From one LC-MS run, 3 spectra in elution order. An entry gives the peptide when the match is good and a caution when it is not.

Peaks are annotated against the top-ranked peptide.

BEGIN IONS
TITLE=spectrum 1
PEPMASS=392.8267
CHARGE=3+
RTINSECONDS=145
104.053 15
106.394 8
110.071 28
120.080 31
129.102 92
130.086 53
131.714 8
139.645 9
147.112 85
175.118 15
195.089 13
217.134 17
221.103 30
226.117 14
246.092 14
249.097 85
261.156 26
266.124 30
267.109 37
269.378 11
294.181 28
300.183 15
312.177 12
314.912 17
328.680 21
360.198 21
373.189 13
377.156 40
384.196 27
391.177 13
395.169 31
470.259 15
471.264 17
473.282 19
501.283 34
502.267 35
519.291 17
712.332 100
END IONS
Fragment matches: none
Possible sequences: no reliable match

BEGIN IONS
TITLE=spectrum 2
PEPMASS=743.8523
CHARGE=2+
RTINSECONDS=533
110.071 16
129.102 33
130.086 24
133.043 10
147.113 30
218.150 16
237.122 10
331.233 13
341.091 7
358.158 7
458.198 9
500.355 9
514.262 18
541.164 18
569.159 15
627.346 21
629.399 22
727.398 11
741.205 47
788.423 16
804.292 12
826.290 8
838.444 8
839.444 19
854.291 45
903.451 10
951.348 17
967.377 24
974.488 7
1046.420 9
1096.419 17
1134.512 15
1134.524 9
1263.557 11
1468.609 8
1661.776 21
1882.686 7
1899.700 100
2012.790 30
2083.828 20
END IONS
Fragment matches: none
Possible sequences: not identified

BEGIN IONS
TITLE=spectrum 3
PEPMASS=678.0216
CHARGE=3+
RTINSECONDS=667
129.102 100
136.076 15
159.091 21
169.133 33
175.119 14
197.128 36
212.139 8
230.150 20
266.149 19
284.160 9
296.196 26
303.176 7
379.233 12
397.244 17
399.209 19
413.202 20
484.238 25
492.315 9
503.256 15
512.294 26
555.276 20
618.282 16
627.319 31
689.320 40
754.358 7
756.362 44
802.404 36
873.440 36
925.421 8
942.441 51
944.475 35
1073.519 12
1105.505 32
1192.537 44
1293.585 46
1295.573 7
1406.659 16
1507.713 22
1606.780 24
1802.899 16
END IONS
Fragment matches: none
Possible sequences: no peptide assigned

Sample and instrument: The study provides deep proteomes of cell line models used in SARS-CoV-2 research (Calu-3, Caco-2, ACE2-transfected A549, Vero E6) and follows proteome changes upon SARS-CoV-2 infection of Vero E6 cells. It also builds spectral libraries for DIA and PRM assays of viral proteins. Experimental condition: material: cells. Enzymatic digestion was performed using trypsin. Acquisition instrument: Orbitrap Fusion Lumos.